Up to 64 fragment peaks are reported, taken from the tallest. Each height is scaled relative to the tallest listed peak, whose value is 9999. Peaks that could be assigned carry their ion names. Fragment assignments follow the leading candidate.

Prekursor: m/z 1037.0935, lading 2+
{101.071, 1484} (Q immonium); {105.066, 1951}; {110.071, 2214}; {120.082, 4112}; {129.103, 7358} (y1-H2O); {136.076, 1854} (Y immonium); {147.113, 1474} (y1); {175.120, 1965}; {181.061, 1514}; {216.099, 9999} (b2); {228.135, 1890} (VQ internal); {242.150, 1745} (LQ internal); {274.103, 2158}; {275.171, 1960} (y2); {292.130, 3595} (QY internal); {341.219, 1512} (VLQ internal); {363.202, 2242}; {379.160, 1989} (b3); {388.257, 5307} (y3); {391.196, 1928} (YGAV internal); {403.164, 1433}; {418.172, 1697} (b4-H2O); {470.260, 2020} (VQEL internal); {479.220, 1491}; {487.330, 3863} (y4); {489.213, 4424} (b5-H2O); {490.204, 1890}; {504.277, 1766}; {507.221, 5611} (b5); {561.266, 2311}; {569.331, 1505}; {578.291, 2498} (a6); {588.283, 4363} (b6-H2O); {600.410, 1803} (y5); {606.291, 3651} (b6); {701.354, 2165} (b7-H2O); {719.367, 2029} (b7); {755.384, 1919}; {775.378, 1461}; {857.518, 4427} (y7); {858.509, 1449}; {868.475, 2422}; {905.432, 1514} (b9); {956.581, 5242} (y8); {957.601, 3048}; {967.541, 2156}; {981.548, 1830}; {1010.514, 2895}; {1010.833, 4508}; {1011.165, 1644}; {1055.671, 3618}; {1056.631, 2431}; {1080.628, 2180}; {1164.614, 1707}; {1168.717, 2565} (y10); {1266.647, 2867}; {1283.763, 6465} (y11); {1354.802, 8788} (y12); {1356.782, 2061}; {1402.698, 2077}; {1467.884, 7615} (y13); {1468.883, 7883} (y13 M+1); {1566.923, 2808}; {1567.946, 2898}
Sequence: SQYGAVLADLVVQELVLQK
Assignment confidence: 99%
Monoisotopic mass: 2072.1518 Da
Explained intensity: 62%
Protein: peptidylprolyl isomerase (DVU_1902, Q72AT8)
Position in protein: 60-78
Protein's organism: Nitratidesulfovibrio vulgaris

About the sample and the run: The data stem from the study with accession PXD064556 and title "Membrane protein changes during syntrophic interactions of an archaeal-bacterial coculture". The study's record names Nitratidesulfovibrio vulgaris str. Hildenborough and Methanococcus maripaludis S2. Sample conditions: material: whole cells; medium: CCMA medium, anaerobic, 37 °C; time: stationary phase. The protease here was trypsin. Acquisition details: instrument Orbitrap Exploris 480, fragmentation HCD.